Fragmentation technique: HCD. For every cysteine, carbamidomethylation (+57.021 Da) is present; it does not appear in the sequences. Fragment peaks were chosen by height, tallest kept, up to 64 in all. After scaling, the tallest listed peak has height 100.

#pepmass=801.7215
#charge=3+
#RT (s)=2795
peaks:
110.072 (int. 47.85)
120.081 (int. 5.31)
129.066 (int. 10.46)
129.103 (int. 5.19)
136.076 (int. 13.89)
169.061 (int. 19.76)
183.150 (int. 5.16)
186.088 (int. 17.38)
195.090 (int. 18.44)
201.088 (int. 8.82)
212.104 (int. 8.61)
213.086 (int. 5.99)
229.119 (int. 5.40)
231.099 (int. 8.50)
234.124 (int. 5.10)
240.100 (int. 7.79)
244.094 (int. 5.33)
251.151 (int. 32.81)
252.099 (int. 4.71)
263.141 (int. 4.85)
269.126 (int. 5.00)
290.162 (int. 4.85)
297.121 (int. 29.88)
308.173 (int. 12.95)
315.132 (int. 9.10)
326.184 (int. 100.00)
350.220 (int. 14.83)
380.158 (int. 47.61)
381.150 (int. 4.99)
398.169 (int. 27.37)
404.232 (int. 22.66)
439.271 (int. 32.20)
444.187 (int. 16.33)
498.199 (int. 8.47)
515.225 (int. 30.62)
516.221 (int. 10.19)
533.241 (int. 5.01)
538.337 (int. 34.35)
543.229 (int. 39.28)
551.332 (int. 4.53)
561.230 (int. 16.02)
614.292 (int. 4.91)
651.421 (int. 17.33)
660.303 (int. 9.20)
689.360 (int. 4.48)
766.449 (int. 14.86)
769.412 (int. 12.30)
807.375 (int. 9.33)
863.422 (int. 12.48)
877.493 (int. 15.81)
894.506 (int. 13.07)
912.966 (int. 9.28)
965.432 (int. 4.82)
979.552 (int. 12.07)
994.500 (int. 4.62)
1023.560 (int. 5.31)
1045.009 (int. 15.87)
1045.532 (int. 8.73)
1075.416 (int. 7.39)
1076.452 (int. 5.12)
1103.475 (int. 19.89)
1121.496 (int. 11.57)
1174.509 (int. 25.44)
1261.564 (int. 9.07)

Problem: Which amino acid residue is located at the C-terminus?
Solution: It is leucine or isoleucine (L/I).

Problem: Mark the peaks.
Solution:
m/z 110.07: Imm-H
m/z 136.08: Imm-Y
m/z 169.06: b2-H2O
m/z 186.09: int. GQ
m/z 195.09: int. HG
m/z 213.09: int. TE-H2O
m/z 229.12: int. DI
m/z 231.10: int. TE
m/z 244.09: int. QD
m/z 251.15: int. LH
m/z 263.14: int. YV
m/z 297.12: b3-H2O
m/z 308.17: y3-H2O
m/z 315.13: b3
m/z 326.18: y3
m/z 350.22: int. VLH
m/z 398.17: b4-H2O
m/z 439.27: y4
m/z 444.19: int. GRDD
m/z 538.34: y5
m/z 561.23: b5-H2O
m/z 651.42: y6
m/z 660.30: b6-H2O
m/z 766.45: y7
m/z 863.42: y16^2
m/z 877.49: y8-NH3
m/z 894.51: y8
m/z 912.97: y17^2
m/z 994.50: y18^2
m/z 1023.56: y9
m/z 1045.01: y19^2
m/z 1103.48: b10-H2O
m/z 1121.50: b10
m/z 1174.51: b11-H2O
m/z 1261.56: b12-H2O

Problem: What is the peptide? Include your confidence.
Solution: EGQTYVGRDDASTEQDIVLHGL - 99%

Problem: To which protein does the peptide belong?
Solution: Kinesin-like protein KIF16B (KIF16B, Q96L93), residues 475 to 496.

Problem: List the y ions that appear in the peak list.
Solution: y3, y4, y5, y6, y7, y8, y9, y16, y17, y18 and y19.

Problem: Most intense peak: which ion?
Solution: m/z 326.184 is identified as y3, representing the last 3 residues (HGL), charge 1+.